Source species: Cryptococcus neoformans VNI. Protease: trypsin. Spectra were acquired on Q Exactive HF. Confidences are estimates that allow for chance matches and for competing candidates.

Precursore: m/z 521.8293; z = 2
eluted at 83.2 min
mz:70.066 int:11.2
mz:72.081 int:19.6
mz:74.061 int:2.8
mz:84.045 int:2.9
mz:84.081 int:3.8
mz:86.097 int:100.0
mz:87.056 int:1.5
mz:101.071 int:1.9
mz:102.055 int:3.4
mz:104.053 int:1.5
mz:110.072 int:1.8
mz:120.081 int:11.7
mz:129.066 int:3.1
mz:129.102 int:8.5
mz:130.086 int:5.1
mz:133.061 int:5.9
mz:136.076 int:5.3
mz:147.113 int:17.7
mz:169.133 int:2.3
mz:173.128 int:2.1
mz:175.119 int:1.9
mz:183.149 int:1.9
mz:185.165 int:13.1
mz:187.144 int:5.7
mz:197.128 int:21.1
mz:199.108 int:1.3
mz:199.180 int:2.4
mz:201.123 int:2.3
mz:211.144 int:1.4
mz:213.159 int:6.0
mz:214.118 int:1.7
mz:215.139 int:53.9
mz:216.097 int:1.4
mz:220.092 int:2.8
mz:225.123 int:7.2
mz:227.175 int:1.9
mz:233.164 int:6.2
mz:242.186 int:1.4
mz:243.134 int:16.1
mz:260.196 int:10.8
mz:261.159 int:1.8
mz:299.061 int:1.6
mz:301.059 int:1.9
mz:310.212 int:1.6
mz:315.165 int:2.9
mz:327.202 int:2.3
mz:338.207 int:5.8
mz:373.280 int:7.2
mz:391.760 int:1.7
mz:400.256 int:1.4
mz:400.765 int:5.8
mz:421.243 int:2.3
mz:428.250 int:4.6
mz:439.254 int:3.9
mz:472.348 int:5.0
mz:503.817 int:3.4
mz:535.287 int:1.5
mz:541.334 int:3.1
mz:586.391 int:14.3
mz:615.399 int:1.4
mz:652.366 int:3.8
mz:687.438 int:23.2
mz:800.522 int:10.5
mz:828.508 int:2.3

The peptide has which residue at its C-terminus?
Lysine [K].

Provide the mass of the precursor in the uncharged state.
1041.644 Da [(m/z − 1.00728) × 2].

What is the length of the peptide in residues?
It contains 9 residues.

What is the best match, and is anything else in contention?
- EILTNVILK (99%)

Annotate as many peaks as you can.
| m/z | ion |
|---|---|
| 72.081 | immonium V |
| 74.061 | immonium T |
| 84.045 | immonium E-H2O |
| 84.081 | immonium K-NH3 |
| 86.097 | immonium L/I |
| 87.056 | immonium N |
| 102.055 | a(1) |
| 129.102 | y(1)-H2O |
| 130.086 | y(1)-NH3 |
| 147.113 | y(1) |
| 185.165 | internal VI-CO |
| 199.180 | internal IL-CO |
| 213.159 | internal VI |
| 214.118 | internal NV |
| 215.139 | a(2) |
| 216.097 | internal TN |
| 225.123 | b(2)-H2O |
| 227.175 | internal IL |
| 242.186 | y(2)-H2O |
| 243.134 | b(2) |
| 260.196 | y(2) |
| 315.165 | internal TNV |
| 327.202 | internal NVI |
| 338.207 | b(3)-H2O |
| 373.280 | y(3) |
| 391.760 | y(7)-H2O++ |
| 400.765 | y(7)++ |
| 428.250 | internal LTNV |
| 439.254 | b(4)-H2O |
| 472.348 | y(4) |
| 586.391 | y(5) |
| 652.366 | b(6)-H2O |
| 687.438 | y(6) |
| 800.522 | y(7) |

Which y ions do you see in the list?
y1, y2, y3, y4, y5, y6 and y7.

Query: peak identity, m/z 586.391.
m/z 586.391 = y(5); the last 5 residues (NVILK), charge 1+.

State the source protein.
isoleucine--tRNA ligase (CNAG_00238, J9VDL3), residues 662 to 670.